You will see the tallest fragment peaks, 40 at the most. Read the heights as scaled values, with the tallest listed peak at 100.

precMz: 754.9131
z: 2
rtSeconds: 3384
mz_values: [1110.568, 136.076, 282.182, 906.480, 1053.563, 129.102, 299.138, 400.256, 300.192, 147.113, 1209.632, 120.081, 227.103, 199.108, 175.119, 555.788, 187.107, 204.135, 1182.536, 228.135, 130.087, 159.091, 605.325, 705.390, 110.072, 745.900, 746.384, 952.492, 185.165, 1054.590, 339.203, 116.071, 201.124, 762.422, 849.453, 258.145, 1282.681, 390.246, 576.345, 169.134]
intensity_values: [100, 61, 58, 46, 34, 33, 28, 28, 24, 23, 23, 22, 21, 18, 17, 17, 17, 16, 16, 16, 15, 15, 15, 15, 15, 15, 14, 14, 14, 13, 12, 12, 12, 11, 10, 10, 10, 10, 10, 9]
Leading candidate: VSLVGFGSWSVSKR
Posterior probability: 0.99
Runners-up: nothing close
Theoretical neutral mass: 1507.8147 Da
Error: -2.0 ppm
Bond coverage: 9 of 13
Matched peaks: [(175.119, "y1"), (390.246, "y3"), (576.345, "y5"), (762.422, "y6"), (849.453, "y7"), (906.480, "y8"), (1110.568, "y10"), (555.788, "y10 2+"), (1209.632, "y11"), (605.325, "y11 2+"), (187.107, "b2"), (300.192, "b3"), (282.182, "b3-H2O"), (745.900, "precursor-H2O 2+"), (201.124, "internal SL"), (120.081, "immonium F"), (159.091, "immonium W")]

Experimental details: The origin of the sample is Maribacter sp. MAR_2009_72. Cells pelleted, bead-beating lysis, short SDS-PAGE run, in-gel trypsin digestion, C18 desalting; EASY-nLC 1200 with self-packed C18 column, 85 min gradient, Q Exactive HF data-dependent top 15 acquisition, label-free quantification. Sample details: strain: MAR_2009_72 (DSM 29384); material: cells; medium: HaHa_100V with 0.3 g/L casamino acids; treatment: galactose; dose: 2 g/L; time: harvest at OD600 0.25. The digest was prepared with trypsin. For these measurements the instrument was Q Exactive HF and fragmentation was done by HCD.